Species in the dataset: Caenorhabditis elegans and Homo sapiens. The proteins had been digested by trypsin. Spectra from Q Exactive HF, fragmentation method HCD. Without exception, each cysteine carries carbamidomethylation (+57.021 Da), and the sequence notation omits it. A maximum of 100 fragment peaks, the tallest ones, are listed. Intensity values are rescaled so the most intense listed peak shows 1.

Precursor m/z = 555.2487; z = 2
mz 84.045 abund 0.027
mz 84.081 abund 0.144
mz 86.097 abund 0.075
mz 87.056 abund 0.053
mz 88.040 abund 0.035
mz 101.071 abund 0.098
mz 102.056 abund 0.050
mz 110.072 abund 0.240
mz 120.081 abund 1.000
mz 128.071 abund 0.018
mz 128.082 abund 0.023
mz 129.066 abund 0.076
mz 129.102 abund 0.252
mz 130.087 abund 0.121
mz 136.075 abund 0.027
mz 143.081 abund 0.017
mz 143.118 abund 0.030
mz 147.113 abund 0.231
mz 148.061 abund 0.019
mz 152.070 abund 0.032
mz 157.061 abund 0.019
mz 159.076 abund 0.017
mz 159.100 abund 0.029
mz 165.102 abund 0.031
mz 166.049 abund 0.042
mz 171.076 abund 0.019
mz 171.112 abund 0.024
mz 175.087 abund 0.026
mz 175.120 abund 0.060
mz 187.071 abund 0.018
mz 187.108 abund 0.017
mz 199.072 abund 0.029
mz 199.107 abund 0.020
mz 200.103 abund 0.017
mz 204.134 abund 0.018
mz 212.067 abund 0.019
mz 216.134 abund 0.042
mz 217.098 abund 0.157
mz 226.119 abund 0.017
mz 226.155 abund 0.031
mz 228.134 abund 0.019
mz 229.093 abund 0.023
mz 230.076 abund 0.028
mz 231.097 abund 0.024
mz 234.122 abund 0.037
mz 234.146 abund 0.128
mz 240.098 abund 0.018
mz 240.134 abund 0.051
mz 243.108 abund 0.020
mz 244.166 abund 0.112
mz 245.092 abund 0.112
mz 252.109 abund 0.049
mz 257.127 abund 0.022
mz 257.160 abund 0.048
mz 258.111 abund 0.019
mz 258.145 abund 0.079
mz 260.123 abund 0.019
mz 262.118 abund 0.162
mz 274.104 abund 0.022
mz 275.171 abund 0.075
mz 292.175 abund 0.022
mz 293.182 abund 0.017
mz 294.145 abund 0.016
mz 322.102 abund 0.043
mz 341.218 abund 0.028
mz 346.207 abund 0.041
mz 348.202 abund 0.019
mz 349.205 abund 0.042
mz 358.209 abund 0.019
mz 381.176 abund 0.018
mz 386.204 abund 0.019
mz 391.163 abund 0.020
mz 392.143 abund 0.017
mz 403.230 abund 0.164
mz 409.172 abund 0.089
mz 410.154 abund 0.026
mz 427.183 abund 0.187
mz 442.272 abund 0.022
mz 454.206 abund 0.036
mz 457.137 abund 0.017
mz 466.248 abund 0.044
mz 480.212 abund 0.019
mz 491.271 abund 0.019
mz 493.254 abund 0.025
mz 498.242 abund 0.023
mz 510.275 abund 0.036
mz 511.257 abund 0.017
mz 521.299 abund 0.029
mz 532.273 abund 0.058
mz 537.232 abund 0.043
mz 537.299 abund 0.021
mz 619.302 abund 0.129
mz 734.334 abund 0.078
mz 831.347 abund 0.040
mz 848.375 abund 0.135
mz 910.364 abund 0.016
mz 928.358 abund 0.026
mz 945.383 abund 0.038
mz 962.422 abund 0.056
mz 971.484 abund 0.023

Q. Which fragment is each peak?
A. {"147.113": "y1 +K", "275.171": "y2 +Q", "346.207": "y3 +A", "403.230": "y4 +G", "532.273": "y5 +E", "619.302": "y6 +S", "734.334": "y7 +D", "848.375": "y8 +N", "962.422": "y9 +N", "262.118": "b2 +FN", "129.102": "y1-H2O", "130.087": "y1-NH3", "257.160": "y2-H2O", "258.145": "y2-NH3", "386.204": "y4-NH3", "831.347": "y8-NH3", "245.092": "b2-NH3", "945.383": "b9-H2O", "234.122": "a2", "129.066": "internal GA", "159.076": "internal EG-CO", "187.071": "internal EG", "200.103": "internal AQ", "229.093": "internal NN", "230.076": "internal ND", "240.098": "internal EGA-H2O", "257.127": "internal GAQ", "258.111": "internal EGA", "274.104": "internal SEG", "84.045": "E-H2O immonium", "84.081": "K-NH3 immonium", "87.056": "N immonium", "88.040": "D immonium", "101.071": "Q immonium", "102.056": "E immonium", "120.081": "F immonium"}

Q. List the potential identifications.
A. FNNDSEGAQK, probability 99%

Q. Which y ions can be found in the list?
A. y1, y2, y3, y4, y5, y6, y7, y8 and y9.

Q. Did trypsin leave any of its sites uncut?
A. Count: 0.

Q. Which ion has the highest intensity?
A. The signal at m/z 120.081 is annotated F immonium: the immonium ion of phenylalanine.